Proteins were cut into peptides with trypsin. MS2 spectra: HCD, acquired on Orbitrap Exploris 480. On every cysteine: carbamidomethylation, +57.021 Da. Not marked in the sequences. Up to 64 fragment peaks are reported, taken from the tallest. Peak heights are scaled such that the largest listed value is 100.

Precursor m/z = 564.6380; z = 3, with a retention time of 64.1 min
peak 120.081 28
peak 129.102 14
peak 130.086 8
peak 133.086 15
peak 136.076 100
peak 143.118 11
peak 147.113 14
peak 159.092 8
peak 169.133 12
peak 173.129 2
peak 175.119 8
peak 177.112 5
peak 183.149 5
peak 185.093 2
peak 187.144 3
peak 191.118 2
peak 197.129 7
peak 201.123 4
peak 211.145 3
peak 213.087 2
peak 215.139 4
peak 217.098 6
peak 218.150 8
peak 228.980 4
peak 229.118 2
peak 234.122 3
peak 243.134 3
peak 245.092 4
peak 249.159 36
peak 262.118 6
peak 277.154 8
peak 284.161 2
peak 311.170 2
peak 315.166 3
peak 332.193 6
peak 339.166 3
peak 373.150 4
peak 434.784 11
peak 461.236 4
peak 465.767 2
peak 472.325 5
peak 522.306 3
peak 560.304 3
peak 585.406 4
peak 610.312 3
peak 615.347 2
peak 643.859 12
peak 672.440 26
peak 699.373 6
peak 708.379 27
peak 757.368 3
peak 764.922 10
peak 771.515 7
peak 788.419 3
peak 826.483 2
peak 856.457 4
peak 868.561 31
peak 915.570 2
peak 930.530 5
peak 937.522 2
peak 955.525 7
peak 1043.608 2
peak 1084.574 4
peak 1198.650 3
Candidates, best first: no confident match